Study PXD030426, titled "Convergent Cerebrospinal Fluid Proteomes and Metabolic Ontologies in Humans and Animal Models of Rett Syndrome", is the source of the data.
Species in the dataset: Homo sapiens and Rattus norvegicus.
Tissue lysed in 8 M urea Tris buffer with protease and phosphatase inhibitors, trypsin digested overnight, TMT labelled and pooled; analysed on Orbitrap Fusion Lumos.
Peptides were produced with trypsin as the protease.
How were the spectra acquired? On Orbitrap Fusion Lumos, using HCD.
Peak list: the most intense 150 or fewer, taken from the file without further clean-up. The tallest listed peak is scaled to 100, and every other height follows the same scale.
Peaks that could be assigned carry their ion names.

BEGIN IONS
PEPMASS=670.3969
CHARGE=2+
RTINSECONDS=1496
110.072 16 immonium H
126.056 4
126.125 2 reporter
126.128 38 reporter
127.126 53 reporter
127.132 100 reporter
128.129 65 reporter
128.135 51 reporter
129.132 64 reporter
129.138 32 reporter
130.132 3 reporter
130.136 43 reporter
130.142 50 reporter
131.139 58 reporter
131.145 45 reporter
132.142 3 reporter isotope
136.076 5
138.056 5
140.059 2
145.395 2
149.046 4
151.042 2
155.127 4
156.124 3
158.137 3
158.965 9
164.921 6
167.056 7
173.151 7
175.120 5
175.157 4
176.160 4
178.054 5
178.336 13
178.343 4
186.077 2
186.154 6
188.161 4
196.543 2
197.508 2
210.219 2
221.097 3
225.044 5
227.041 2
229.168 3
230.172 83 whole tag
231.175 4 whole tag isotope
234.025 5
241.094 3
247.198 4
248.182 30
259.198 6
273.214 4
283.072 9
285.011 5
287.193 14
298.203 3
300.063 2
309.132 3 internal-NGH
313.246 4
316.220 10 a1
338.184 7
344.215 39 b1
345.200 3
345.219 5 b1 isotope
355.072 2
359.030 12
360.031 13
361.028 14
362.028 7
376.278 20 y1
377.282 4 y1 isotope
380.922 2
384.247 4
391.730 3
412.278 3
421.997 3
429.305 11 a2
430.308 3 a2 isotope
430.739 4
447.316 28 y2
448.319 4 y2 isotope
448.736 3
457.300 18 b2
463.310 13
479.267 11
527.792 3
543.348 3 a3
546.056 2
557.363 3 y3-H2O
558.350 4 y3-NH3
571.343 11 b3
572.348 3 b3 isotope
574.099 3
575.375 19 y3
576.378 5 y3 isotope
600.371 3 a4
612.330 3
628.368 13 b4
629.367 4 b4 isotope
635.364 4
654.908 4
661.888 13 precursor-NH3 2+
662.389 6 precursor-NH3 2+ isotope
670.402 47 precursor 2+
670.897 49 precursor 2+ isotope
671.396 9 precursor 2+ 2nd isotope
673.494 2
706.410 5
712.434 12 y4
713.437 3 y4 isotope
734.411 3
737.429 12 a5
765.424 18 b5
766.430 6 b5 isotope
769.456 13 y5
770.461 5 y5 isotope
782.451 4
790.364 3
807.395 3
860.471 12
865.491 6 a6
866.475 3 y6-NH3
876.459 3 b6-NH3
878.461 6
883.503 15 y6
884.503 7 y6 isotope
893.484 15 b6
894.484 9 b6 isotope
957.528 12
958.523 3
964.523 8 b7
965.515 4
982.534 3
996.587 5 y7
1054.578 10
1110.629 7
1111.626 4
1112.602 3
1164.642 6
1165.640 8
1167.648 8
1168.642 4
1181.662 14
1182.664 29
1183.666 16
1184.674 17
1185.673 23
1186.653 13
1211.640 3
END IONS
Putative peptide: [+229.1629]-NINGHQAK[+229.1629] [99%]
Molecular formula: C52[13C]8H100N16[15N]2O16 | Monoisotopic mass: 1338.7774 Da | Matched intensity: 68% | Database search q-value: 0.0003 | From protein: Metalloproteinase inhibitor 2 (TIMP2, P16035) | Position in protein: 182-189 | Taxon: Homo sapiens | Precursor neutral mass: 1338.779 Da | Order not shown by the fragments: none